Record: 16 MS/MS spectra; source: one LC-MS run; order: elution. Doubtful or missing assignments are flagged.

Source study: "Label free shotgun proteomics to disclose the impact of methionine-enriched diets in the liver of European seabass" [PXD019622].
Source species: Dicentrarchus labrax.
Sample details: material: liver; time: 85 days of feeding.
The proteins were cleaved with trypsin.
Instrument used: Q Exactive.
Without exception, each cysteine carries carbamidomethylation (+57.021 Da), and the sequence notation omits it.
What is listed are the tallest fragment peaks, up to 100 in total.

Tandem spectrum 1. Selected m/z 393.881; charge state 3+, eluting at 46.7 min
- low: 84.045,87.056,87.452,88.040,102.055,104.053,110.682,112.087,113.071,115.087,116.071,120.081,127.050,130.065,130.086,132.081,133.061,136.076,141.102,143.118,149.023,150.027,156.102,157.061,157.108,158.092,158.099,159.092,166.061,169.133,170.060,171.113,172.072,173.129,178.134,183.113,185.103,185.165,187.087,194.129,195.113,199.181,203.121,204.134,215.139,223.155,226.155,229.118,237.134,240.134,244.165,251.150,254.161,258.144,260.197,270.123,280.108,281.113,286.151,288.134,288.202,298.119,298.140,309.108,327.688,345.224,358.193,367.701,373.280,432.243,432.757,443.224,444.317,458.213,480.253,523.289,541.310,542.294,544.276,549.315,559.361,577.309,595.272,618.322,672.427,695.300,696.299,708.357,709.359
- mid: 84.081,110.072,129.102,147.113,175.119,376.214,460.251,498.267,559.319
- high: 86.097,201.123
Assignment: EWIPRPPER
Assignment confidence: fairly confident
Formula: C54H82N16O14; Observed mass: 1178.621 Da
Peak identities:
ion	m/z
immonium L/I	86.10
y6++	376.21
y1	175.12
y4	498.27
y7++	432.76
immonium E-H2O	84.05
a1	102.06
b2-H2O	298.12
y5++	327.69
immonium R-NH3	112.09
internal PRPPE	577.31
y6-NH3++	367.70
a2	288.13
y1-NH3	158.09
immonium W	159.09
y4-H2O	480.25
y2-H2O	286.15
y1-H2O	157.11

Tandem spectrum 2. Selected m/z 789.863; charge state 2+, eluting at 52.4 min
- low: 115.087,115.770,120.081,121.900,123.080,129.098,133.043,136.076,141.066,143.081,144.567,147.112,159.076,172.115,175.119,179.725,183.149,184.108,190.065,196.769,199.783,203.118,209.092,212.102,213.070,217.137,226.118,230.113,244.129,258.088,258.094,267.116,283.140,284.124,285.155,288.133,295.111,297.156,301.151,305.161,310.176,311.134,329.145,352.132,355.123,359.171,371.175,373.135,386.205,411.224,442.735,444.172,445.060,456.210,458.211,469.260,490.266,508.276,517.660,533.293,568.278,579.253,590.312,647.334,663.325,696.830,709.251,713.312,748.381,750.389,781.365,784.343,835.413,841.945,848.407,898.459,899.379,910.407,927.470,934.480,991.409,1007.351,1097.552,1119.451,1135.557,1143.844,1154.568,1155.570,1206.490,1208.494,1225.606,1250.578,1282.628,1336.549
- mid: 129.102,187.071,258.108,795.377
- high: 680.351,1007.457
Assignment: unknown
Observed mass: 1577.711 Da

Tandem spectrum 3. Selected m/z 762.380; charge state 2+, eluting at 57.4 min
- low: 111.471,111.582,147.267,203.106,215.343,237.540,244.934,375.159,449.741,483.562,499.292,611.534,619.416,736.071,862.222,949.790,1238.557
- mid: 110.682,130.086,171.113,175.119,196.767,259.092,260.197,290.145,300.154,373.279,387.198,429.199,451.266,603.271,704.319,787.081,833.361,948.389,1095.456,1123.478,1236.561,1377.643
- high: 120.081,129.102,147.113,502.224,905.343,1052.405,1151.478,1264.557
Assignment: unknown
Observed mass: 1522.745 Da
A peptide near this m/z would explain some peaks: LGEEFDETTPDDR (2+, m/z 762.33): b2 171.11, y1 175.12, y2 290.15, b3 300.15, b4 429.20, y4 502.22, y5 603.27, y6 704.32, y7 833.36, y8 948.39, y9 1095.46

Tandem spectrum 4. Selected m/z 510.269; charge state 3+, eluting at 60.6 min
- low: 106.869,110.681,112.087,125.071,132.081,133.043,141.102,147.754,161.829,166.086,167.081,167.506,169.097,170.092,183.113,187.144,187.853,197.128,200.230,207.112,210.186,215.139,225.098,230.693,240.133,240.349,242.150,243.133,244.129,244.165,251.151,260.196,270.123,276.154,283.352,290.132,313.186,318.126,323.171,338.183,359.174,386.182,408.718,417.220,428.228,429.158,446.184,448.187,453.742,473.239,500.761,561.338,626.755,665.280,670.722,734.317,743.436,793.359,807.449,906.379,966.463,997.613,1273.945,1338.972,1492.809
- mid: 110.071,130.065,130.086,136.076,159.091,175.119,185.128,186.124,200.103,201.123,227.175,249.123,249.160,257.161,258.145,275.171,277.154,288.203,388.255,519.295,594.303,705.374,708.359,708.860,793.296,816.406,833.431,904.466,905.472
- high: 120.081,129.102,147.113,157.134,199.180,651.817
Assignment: ILDLEEENERLR
Assignment confidence: fairly confident
Formula: C64H109N19O24; Species: Dicentrarchus labrax; Observed mass: 1527.785 Da
Peak identities:
ion	m/z
a2	199.18
y10++	651.82
y9++	594.30
y1	175.12
b2	227.18
y11++ isotope	708.86
y11++	708.36
y2	288.20
y6++	408.72
y7++	473.24
immonium R-NH3	112.09

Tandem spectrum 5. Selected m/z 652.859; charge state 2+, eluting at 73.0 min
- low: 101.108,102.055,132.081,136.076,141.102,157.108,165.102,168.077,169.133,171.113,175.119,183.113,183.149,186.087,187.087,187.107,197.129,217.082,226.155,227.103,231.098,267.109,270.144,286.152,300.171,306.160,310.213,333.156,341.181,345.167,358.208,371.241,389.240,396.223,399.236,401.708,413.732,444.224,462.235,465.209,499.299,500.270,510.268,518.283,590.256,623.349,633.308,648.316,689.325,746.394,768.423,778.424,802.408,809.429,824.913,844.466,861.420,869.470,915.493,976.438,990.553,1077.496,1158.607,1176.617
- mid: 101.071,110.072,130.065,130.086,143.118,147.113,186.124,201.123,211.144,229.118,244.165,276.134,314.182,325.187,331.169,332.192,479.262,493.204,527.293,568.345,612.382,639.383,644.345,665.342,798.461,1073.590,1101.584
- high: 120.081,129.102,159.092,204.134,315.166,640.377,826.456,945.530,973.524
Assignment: no peptide assigned
Observed mass: 1303.703 Da
A peptide near this m/z would explain some peaks: VAPEEHPVLLTEAPLNPK (3+, m/z 652.03): y1 147.11, b2 171.11, y2 244.17, y3 358.21, y5 568.35, y6 639.38, y7 768.42, y8 869.47

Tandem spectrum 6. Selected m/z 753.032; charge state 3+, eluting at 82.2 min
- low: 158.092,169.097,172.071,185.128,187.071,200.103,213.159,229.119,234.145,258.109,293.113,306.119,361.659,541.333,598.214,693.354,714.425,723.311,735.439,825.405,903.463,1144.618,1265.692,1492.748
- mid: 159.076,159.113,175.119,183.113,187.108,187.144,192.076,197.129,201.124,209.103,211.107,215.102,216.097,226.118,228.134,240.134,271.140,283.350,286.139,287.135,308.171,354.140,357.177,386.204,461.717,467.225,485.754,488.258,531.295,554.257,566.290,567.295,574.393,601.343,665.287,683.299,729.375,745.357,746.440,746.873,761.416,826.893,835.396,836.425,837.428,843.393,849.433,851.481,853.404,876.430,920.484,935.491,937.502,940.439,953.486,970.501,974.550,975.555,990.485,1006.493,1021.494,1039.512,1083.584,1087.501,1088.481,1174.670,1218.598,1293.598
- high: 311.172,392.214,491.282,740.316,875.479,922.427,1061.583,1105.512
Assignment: unidentified
Observed mass: 2256.074 Da

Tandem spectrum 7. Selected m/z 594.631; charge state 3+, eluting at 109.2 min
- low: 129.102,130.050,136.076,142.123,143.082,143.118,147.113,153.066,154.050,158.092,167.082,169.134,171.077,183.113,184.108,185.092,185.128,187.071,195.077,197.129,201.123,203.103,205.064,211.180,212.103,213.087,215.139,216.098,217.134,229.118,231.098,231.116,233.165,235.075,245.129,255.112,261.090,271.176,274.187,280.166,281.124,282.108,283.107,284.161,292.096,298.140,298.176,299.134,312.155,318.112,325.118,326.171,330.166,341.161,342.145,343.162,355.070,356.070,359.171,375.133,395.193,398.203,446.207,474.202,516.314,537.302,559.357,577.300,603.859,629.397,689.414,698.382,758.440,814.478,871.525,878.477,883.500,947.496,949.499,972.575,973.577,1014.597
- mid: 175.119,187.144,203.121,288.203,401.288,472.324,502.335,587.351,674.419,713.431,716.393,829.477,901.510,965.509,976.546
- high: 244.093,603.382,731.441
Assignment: none found
Observed mass: 1780.871 Da
A peptide near this m/z would explain some peaks: NPFLEDALLR (2+, m/z 594.32): y1 175.12, b2 212.10, y2 288.20, b3 359.17, y3 401.29, y4 472.32, y5 587.35, y6 716.39, y7 829.48, y8 976.55

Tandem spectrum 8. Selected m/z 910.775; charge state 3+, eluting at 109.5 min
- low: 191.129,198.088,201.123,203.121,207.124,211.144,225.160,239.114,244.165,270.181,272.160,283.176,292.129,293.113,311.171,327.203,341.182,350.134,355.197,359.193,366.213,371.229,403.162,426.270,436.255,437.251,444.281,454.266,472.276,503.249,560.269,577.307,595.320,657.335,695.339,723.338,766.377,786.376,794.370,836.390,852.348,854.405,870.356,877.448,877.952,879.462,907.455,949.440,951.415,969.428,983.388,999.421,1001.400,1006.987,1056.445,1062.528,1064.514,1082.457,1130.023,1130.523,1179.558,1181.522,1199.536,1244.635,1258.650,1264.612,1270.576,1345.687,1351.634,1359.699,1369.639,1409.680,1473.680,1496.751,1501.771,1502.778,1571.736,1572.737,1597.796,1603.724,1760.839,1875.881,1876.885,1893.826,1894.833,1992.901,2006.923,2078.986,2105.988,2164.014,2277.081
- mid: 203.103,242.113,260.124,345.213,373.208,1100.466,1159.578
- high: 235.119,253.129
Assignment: no peptide assigned
Observed mass: 2729.303 Da

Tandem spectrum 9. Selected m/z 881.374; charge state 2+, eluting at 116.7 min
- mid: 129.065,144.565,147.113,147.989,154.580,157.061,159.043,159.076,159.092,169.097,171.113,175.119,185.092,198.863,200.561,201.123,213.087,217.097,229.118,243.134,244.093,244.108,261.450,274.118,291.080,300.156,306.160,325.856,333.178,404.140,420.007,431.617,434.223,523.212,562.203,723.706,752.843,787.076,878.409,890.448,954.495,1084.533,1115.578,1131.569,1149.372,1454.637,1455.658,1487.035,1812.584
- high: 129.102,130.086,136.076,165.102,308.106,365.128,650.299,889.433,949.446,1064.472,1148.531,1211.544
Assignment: not identified
Observed mass: 1760.733 Da

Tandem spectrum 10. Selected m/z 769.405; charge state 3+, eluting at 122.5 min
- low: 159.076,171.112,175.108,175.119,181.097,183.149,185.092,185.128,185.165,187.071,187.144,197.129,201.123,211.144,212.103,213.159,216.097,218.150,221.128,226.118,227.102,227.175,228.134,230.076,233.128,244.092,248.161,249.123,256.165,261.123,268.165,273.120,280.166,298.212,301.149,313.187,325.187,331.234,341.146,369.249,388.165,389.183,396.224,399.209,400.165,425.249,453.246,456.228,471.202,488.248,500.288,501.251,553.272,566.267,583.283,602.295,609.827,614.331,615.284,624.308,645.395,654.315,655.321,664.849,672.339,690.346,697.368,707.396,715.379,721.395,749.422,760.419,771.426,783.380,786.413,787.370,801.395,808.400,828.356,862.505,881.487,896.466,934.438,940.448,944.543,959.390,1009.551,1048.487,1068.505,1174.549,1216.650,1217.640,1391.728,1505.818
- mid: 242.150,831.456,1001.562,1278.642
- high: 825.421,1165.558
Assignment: unknown
Observed mass: 2305.193 Da
A peptide near this m/z would explain some peaks: TTPYQVACGISQGLADNTVIAK (3+, m/z 769.73): y2 218.15, y3 331.23, y6 645.40, b6 690.35, y7 760.42, y8 831.46, y9 944.54, y10 1001.56, y12 1216.65

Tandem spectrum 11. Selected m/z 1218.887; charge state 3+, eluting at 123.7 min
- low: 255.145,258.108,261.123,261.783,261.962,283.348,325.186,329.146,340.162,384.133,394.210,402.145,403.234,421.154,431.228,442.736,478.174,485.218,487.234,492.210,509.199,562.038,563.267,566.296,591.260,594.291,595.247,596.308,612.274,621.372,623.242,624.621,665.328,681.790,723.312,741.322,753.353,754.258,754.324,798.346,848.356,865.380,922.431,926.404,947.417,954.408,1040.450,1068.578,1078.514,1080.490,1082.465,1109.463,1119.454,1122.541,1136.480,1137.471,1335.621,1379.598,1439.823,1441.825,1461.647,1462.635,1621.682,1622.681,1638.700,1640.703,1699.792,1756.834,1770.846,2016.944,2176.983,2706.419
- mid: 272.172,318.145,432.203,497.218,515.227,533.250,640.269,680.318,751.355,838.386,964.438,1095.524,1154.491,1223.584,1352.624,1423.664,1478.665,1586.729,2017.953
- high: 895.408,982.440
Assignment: not identified
Observed mass: 3653.639 Da

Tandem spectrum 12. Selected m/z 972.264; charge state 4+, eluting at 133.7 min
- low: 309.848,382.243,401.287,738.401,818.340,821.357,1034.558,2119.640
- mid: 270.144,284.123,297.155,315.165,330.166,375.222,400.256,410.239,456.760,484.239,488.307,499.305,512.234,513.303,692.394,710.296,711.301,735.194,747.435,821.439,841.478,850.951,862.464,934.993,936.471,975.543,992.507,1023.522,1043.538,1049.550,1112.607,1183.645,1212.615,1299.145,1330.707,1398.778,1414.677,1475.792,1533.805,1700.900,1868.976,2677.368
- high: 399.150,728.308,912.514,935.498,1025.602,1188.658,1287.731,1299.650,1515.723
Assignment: unassigned
Observed mass: 3885.027 Da
A peptide near this m/z would explain some peaks: LGGSLTDSYLDEGFLLDK (2+, m/z 971.98): b4 315.17, y3 375.22, y4 488.31, y6 692.39, y7 821.44, y8 936.47, y9 1049.55, y10 1212.62, y11 1299.65, y12 1414.68, y13 1515.72

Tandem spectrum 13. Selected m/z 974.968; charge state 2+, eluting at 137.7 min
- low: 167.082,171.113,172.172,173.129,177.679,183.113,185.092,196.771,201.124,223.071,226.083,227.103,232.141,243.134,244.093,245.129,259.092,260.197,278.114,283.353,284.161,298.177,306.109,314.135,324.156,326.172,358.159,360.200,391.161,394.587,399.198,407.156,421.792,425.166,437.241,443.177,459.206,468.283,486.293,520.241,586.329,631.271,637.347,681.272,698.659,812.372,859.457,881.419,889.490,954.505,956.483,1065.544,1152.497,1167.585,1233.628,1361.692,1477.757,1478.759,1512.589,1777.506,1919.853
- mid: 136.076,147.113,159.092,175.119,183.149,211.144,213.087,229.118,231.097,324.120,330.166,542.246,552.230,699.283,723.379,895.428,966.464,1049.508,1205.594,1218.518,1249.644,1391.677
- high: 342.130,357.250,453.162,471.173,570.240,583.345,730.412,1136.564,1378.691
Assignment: none found
Observed mass: 1947.921 Da

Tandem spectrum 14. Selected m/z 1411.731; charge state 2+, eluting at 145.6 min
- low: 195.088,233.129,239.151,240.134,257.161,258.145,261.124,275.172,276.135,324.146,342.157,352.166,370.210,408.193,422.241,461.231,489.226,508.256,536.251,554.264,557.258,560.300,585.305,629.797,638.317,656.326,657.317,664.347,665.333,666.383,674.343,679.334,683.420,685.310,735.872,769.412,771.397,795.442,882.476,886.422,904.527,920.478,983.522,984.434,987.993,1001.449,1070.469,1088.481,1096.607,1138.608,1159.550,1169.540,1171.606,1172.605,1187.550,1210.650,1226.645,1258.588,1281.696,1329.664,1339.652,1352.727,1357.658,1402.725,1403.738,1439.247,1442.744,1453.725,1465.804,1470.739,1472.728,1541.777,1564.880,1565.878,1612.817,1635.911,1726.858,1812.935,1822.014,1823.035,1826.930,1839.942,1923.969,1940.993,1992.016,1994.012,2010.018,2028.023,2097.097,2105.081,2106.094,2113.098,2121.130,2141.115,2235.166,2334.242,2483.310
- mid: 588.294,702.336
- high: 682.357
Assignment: none found
Observed mass: 2821.447 Da

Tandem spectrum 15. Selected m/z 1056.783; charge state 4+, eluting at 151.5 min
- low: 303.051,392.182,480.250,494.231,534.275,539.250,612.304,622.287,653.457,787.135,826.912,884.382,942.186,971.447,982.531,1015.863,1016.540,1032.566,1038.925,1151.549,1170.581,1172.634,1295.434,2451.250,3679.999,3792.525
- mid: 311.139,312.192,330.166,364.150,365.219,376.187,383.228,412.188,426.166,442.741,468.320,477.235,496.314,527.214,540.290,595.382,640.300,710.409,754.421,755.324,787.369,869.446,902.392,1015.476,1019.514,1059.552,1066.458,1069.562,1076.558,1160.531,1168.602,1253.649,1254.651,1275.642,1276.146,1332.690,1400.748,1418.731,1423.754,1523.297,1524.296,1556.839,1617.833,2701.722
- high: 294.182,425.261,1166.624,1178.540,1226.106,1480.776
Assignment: no peptide assigned
Observed mass: 4223.103 Da

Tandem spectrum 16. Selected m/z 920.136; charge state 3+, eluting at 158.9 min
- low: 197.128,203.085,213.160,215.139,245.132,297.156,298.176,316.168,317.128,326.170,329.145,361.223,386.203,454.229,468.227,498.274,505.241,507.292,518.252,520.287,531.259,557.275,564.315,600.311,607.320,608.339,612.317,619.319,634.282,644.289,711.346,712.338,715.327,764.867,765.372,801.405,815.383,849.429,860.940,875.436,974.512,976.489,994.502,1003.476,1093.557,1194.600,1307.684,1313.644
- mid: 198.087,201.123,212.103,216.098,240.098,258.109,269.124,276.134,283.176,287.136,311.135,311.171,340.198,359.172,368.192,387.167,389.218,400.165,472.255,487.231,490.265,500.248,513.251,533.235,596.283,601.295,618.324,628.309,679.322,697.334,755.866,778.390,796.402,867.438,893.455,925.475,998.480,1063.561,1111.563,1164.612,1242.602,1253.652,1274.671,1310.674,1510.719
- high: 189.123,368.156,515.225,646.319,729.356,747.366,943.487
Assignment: none found
Observed mass: 2757.386 Da